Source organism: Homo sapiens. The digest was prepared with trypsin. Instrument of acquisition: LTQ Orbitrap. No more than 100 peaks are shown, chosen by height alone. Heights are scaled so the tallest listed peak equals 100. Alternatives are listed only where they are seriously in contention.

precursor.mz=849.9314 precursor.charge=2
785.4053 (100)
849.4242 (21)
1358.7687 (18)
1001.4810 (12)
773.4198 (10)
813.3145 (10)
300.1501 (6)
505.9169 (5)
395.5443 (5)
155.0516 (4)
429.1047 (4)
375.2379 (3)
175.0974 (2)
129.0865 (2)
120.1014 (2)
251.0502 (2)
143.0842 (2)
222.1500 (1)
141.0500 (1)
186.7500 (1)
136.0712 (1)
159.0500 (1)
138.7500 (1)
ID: LGELWVTDPTPDSLR (90%)
Calculated monoisotopic mass: 1697.8625 Da | Intensity explained: 56% | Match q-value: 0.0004 | Protein's organism: Homo sapiens
Marked peaks: 785.41 (y7), 1001.48 (y9), 300.15 (b3), 375.24 (y3)